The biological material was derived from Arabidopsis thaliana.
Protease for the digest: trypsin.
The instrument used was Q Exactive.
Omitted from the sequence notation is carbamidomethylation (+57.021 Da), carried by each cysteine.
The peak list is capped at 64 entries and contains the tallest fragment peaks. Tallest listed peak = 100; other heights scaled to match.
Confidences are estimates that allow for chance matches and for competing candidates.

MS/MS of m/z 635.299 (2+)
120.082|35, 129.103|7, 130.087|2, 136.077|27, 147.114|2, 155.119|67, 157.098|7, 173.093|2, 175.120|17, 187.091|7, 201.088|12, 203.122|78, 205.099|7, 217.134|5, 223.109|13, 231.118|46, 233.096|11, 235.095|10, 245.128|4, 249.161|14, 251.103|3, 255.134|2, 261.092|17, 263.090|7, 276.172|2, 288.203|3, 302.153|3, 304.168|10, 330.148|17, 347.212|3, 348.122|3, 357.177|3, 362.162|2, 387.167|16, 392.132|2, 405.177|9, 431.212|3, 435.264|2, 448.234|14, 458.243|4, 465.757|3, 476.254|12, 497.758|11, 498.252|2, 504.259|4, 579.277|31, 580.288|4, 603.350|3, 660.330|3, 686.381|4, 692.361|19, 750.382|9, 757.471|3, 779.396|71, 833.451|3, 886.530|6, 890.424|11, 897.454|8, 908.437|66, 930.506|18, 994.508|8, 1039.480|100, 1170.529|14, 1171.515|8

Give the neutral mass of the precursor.
1268.583 Da [(m/z − 1.00728) × 2].

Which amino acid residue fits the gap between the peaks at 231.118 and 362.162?
Measured gap 131.044 versus residue mass 131.040: a match to methionine (M).

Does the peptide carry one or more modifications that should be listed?
No.

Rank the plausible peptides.
VMMESLMCLR [99%]

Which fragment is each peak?
175.120 -> y1, 203.122 -> a2, 231.118 -> b2, 233.096 -> internal ME-CO, 235.095 -> internal MM-CO, 261.092 -> internal ME, 263.090 -> internal MM, 288.203 -> y2, 348.122 -> internal MES, 362.162 -> b3, 392.132 -> internal MME, 431.212 -> y3-NH3, 448.234 -> y3, 579.277 -> y4, 692.361 -> y5, 779.396 -> y6, 890.424 -> y7-H2O, 908.437 -> y7, 1039.480 -> y8, 1170.529 -> y9

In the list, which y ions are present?
y1, y2, y3, y4, y5, y6, y7, y8 and y9.

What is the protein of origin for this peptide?
Delta-aminolevulinic acid dehydratase 1, chloroplastic (HEMB1, Q9SFH9), residues 397 to 406; number of other genes with the same peptide: 1.